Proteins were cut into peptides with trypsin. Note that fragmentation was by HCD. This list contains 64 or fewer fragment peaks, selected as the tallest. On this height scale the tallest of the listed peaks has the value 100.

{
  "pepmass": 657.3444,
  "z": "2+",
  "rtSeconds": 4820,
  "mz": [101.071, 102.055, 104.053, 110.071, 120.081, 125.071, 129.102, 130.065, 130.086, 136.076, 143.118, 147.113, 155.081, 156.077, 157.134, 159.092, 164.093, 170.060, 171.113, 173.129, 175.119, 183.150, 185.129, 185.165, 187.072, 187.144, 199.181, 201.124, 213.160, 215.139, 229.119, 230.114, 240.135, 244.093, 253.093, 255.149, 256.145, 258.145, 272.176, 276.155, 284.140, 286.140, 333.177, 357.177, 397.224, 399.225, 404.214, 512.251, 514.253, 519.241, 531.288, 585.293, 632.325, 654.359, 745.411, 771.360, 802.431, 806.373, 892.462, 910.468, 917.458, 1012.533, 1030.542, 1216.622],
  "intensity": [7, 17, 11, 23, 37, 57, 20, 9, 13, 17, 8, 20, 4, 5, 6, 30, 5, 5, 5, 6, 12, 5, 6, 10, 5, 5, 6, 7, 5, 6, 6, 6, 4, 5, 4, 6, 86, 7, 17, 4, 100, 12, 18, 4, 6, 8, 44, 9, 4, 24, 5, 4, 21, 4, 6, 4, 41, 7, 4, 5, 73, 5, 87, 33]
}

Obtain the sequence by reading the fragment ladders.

Precursor (2+) at m/z 657.3444: neutral mass 1312.674 Da.

y ladder as read from the C-terminus, with water plus a proton (19.018) as the base:
y1 147.113: +128.095 = K
y2 276.155: +129.042 = E
y3 333.177: +57.022 = G
y4 404.214: +71.037 = A
y5 519.241: +115.027 = D
y6 632.325: +113.084 = L/I
y7 745.411: +113.086 = L/I
y8 802.431: +57.020 = G
y9 917.458: +115.027 = D
y10 1030.542: +113.084 = L/I
y11 1216.622: +186.080 = W
Taking the last y ion from MH+ leaves 97.06 = P

For the b series, read from the N-terminus and start from a proton (1.007):
b2 284.140: +283.133 = tentatively P + W, order unknown
b3 397.224: +113.084 = L/I
b4 512.251: +115.027 = D
b? 910.468: +398.217 = a stretch of undetermined residues

Answer: the peptide is PWIDGLLDAGEK, with calculated mass 1312.666 Da. These steps cannot tell L from I.

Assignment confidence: very high, 99%
Fragment assignments: E immonium 102.06, y1-H2O 129.10, y1-NH3 130.09, int. GL-CO 143.12, y1 147.11, W immonium 159.09, int. GL 171.11, int. DA 187.07, int. ID-CO 201.12, int. ID 229.12, int. DAG 244.09, a2 256.15, y2-H2O 258.15, y2 276.16, b2 284.14, int. IDG 286.14, y3 333.18, int. LDAG 357.18, b3 397.22, int. IDGL 399.23, y4 404.21, b4 512.25, y5 519.24, y6 632.33, y7 745.41, y8 802.43, b8-H2O 892.46, b8 910.47, y9 917.46, y10-H2O 1012.53, y10 1030.54, y11 1216.62